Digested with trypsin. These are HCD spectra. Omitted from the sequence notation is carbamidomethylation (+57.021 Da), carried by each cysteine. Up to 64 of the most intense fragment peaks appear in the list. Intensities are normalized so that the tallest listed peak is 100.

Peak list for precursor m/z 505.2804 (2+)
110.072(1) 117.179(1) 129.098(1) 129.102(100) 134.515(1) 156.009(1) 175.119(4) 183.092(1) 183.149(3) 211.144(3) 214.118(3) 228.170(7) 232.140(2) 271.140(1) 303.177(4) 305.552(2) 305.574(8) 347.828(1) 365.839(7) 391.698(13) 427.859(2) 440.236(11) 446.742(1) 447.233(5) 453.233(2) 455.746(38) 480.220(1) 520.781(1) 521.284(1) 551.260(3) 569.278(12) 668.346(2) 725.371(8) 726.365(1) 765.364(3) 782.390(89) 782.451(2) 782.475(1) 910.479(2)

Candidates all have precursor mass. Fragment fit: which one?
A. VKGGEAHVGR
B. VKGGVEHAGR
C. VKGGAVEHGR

VKGGVEHAGR (B). b and y ions matched to peaks: 9 for A, 12 for B and 9 for C.

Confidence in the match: secure
Ion assignments: 175.119 y1 | 232.140 y2 | 303.177 y3 | 440.236 y4 | 569.278 y5 | 668.346 y6 | 725.371 y7 | 782.390 y8 | 391.698 y8++ | 910.479 y9 | 455.746 y9++ | 228.170 b2 | 765.364 y8-NH3 | 446.742 y9-H2O++ | 447.233 y9-NH3++ | 211.144 b2-NH3 | 214.118 int GGV | 110.072 H immonium